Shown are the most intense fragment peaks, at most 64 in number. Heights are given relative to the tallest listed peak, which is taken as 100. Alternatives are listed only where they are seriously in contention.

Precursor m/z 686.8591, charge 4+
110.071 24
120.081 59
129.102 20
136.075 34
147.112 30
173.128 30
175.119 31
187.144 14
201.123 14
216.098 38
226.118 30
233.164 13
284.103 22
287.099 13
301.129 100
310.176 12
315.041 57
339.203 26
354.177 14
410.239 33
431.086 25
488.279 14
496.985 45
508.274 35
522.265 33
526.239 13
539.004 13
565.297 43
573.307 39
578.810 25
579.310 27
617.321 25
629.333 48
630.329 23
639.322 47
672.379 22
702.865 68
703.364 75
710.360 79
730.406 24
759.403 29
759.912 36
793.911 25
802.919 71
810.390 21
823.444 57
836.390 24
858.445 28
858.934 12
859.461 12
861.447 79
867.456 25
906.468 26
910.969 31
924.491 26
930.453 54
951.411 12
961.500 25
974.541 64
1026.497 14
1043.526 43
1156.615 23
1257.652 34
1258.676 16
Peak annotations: 147.112 -> y1 +K; 310.176 -> y2 +Y; 508.274 -> y4 +PT; 565.297 -> y5 +G; 1043.526 -> y9; 522.265 -> y9++; 1156.615 -> y10 +L; 578.810 -> y10++; 1257.652 -> y11 +T; 629.333 -> y11++; 702.865 -> y12++ +F; 759.403 -> y13++ +L; 802.919 -> y14++ +S; 301.129 -> b2 +YH; 526.239 -> b4 +PQ; 639.322 -> b5 +I; 710.360 -> b6 +A; 823.444 -> b7 +L; 924.491 -> b8 +T; 129.102 -> y1-H2O; 1026.497 -> y9-NH3; 793.911 -> y14-H2O++; 858.445 -> y15-NH3++; 173.128 -> internal-SL-CO; 201.123 -> internal-SL; 216.098 -> internal-SQ; 226.118 -> internal-PQ; 339.203 -> internal-PQI; 410.239 -> internal-PQIA; 110.071 -> immonium H; 120.081 -> immonium F; 136.075 -> immonium Y; 579.310 -> y10++ isotope; 703.364 -> y12++ isotope
Shortlist:
#1 YHPQIALTSQSLFTLLNNHGPTYK as its M+1 isotope, probability 90%
Molecular formula: C126H191N33O36 | Intensity explained: 61% | Backbone bonds with an ion: 16 of 23 | Taxon: Homo sapiens | Neutral mass: 2743.407 Da (M+1 peak) | Residues the ladder does not order: Y1-H2, P3-Q4, S9-Q10, L16-H19, P21-T22

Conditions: Sample organism: Homo sapiens. The peptides come from proteins digested with trypsin. Fragmentation was done with HCD.